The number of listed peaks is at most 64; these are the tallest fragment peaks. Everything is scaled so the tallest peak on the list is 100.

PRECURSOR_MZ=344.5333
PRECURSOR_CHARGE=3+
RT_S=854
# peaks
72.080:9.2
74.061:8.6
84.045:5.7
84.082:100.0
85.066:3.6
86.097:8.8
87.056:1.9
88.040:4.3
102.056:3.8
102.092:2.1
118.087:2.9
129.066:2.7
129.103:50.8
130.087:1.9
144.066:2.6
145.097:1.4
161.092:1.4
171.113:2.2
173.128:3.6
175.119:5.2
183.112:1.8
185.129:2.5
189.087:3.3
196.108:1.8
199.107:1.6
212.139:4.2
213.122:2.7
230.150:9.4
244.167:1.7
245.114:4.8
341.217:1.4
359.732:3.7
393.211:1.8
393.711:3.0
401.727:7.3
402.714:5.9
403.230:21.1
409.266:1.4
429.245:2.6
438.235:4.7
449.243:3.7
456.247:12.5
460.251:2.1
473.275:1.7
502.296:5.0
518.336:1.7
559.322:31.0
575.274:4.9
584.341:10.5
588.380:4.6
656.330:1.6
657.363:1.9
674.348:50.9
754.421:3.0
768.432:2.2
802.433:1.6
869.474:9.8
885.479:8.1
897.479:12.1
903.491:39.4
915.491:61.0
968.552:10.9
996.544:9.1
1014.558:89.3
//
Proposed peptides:
- KTKDGVREV - firm
Modified residues: none | Chemical formula: C43H78N14O15 | Theoretical neutral mass: 1030.5771 Da | Precursor mass error: +0.9 ppm | Share of listed intensity explained: 51% | Bonds covered: 7 of 8 | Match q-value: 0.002 | Protein match: Transforming protein RhoA (RHOA, P61586) | Protein positions: 162-170 | Taxon: Homo sapiens | Order not shown by the fragments: R7-E8
Annotation: 72.080 [Imm-V], 74.061 [Imm-T], 84.045 [Imm-E-18], 84.082 [Imm-K-17], 88.040 [Imm-D], 102.056 [Imm-E], 118.087 [y1], 171.113 [b3-17^2], 212.139 [b2-18], 213.122 [b2-17], 230.150 [b2], 341.217 [b3-17], 393.211 [y7-17^2], 401.727 [y7^2], 403.230 [y3], 449.243 [b8-17^2], 456.247 [b4-17], 473.275 [b4], 502.296 [y4], 559.322 [y5], 656.330 [y6-18], 674.348 [y6], 768.432 [b7-17], 885.479 [y8-18], 897.479 [b8-17], 903.491 [y8]

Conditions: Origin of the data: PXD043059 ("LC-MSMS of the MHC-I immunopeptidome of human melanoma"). In terms of species, the sample is from Homo sapiens. Conditions of this sample: extract: MHC class I immunoprecipitated peptides. Undigested sample; no protease applied. These spectra were measured on orbitrap.